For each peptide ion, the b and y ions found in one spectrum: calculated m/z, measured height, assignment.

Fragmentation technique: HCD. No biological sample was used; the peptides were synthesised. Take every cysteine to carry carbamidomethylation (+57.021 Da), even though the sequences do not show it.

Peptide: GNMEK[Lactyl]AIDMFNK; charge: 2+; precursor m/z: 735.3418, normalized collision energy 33
147.113 28 y1
172.072 75 b2
261.156 50 y2
303.112 22 b3
384.191 2 y6 2+
408.224 40 y3
432.155 9 b4
519.768 4 y8 2+
539.265 52 y4
632.271 5 b5
654.292 56 y5
703.308 6 b6
767.376 52 y6
816.392 2 b7
838.413 100 y7
1038.529 62 y8
1167.571 29 y9
1298.612 8 y10

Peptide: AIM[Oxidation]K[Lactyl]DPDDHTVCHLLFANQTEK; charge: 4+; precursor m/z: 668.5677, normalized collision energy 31
147.113 34 y1
185.128 100 b2
253.134 9 y4 2+
276.155 14 y2
332.164 29 b3
377.203 18 y3
419.209 3 y7 2+
505.262 2 y4
532.280 3 b4
532.293 3 y9 2+
600.822 2 y10 2+
619.305 26 y5
647.307 31 b5
690.342 41 y6
713.997 3 y18 3+
799.372 9 b20 3+
837.410 88 y7
859.387 2 b7
867.409 5 y21 3+
950.494 67 y8
1063.578 36 y9
1111.472 2 b9
1148.030 4 b19 2+
1200.637 6 y10

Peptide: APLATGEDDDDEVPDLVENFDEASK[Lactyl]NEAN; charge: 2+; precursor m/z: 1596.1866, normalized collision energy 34
133.061 41 y1
169.097 39 b2
204.098 47 y2
282.181 93 b3
353.218 48 b4
454.266 57 b5
640.330 33 b7
1100.438 63 b11
1229.480 70 b12
1310.550 56 y11
1328.549 100 b13

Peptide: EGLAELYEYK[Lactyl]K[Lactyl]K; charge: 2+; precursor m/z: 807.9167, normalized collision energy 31
147.113 41 y1
187.071 65 b2
300.155 56 b3
347.229 67 y2
371.193 95 b4
500.235 25 b5
547.345 34 y3
558.303 19 y7 2+
613.319 5 b6
710.408 72 y4
839.451 38 y5
1002.514 100 y6
1115.598 50 y7
1244.641 51 y8
1315.678 14 y9
1485.784 7 y11

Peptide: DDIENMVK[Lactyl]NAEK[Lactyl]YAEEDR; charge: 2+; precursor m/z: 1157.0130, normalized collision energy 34
175.119 91 y1
231.061 19 b2
290.146 32 y2
344.145 22 b3
419.188 23 y3
473.188 20 b4
548.231 28 y4
587.231 26 b5
619.268 44 y5
718.271 42 b6
782.332 51 y6
982.448 50 y7
1111.490 37 y8
1182.527 42 y9
1296.570 84 y10
1496.686 100 y11
1595.755 53 y12
1726.795 14 y13
1840.838 11 y14

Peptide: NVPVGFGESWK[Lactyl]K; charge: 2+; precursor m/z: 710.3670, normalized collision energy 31
147.113 20 y1
214.119 34 b2
311.171 10 b3
347.229 21 y2
467.261 1 b5
477.240 3 y7 2+
505.751 1 y8 2+
533.308 14 y3
603.811 77 y10 2+
614.330 1 b6
620.340 15 y4
637.314 2 b11 2+
653.346 3 y11 2+
671.351 5 b7
749.383 7 y5
806.404 34 y6
887.426 1 b9
953.473 11 y7
1010.494 100 y8
1109.563 21 y9
1206.615 64 y10

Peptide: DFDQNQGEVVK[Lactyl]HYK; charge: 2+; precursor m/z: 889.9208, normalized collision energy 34
147.113 27 y1
263.103 74 b2
310.176 32 y2
378.130 43 b3
447.235 84 y3
506.188 5 b4
620.231 17 b5
647.351 87 y4
746.420 57 y5
748.290 9 b6
845.488 38 y6
974.531 19 y7
1031.552 100 y8
1159.611 25 y9
1273.654 34 y10
1469.666 6 b12
1516.739 8 y12

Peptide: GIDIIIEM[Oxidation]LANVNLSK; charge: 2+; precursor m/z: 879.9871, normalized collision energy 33
147.113 34 y1
171.113 29 b2
234.145 18 y2
286.140 100 b3
347.229 15 y3
399.224 66 b4
461.272 12 y4
512.308 19 b5
560.340 17 y5
674.383 18 y6
745.420 20 y7
858.504 14 y8
1134.582 13 y10
1247.666 33 y11

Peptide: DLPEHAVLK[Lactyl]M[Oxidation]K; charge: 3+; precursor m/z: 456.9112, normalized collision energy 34
147.113 99 y1
229.118 61 b2
294.148 69 y2
326.171 11 b3
457.760 100 y7 2+
494.264 42 y3
570.808 53 y9 2+
607.348 74 y4
706.417 44 y5
777.454 60 y6
914.513 29 y7

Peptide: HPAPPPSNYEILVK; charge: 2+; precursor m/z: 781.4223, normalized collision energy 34
147.113 27 y1
235.119 100 b2
246.181 22 y2
306.156 27 b3
359.265 14 y3
403.209 4 b4
472.349 12 y4
481.230 10 b9 2+
531.795 8 y9 2+
545.751 11 b10 2+
580.322 42 y10 2+
628.848 39 y11 2+
798.389 6 b8
961.453 4 b9
1062.583 17 y9
1090.495 21 b10
1159.636 33 y10
1203.579 7 b11
1256.688 64 y11
1327.726 9 y12

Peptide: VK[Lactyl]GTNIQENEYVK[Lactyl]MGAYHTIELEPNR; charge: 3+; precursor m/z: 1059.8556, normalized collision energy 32
175.119 15 y1
289.162 4 y2
300.192 95 b2
343.198 1 b6 2+
357.213 19 b3
386.215 48 y3
458.261 15 b4
486.261 1 y8 2+
515.257 18 y4
528.770 3 b9 2+
554.791 8 y9 2+
572.304 10 b5
628.341 24 y5
636.323 3 y10 2+
671.841 6 y11 2+
674.823 4 b11 2+
685.388 21 b6
700.352 9 y12 2+
757.384 19 y6
765.872 13 y13 2+
813.446 10 b7
865.930 14 y14 2+
870.468 7 y7
915.464 7 y15 2+
918.446 1 b15 2+
942.489 2 b8
971.516 27 y8
996.996 6 y16 2+
1056.532 1 b9
1061.517 36 y17 2+
1108.575 30 y9
1118.539 11 y18 2+
1154.549 100 b19 2+
1183.060 26 y19 2+
1185.575 6 b10
1247.089 53 y20 2+
1271.638 16 y10
1303.631 9 y21 2+
1342.675 8 y11
1348.638 4 b11
1360.653 12 y22 2+
1396.676 5 b23 2+
1399.696 12 y12
1411.177 5 y23 2+
1439.687 40 y24 2+
1447.706 1 b12
1530.737 5 y13
1730.853 14 y14